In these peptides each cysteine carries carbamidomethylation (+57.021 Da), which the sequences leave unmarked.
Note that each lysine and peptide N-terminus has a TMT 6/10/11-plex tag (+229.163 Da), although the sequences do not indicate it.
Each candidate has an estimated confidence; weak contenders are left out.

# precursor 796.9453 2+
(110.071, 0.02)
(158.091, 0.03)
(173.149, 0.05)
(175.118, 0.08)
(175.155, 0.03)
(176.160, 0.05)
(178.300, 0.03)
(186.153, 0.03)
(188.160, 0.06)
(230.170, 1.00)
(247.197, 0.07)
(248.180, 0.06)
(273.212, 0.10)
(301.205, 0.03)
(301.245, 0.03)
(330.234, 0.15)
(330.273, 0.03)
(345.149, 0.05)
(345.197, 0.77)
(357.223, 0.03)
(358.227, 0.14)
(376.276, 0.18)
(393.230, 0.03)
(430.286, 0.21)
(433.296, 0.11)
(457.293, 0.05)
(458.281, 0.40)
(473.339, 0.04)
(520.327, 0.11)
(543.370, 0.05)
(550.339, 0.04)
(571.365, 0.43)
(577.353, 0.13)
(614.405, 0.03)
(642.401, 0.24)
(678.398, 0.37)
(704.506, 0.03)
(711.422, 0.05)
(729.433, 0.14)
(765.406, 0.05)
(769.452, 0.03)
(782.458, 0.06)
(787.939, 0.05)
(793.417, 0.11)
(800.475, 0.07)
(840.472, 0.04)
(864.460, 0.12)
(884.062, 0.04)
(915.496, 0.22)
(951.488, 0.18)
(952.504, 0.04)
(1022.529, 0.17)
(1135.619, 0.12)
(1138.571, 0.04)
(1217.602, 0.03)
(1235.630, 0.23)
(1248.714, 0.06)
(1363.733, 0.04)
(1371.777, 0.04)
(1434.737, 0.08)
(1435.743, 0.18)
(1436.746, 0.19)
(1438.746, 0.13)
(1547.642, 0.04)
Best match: DILASADTGSGK
Match confidence: high
Monoisotopic mass: 1591.8823 Da; Intensity explained: 68%; Cleavages seen: 11 of 11; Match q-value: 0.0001; Measured neutral mass: 1591.876 Da; Order not fixed by the main ion series: none
Fragment ions: 376.276 y1, 433.296 y2, 520.327 y3, 577.353 y4, 678.398 y5, 793.417 y6, 864.460 y7, 951.488 y8, 1022.529 y9, 1135.619 y10, 345.197 b1, 458.281 b2, 571.365 b3, 642.401 b4, 729.433 b5, 800.475 b6, 915.496 b7, 711.422 b5-H2O, 782.458 b6-H2O, 430.286 a2, 543.370 a3, 614.405 a4, 787.939 parent-H2O++, 230.170 whole tag

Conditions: Species in the dataset: Homo sapiens and Mus musculus. Recorded for this sample: method: TMT isobaric labelling, high pH reversed-phase fractionation, nanoLC-MS/MS DDA; fraction: fraction 11. Digest: trypsin. Precursors were fragmented using HCD.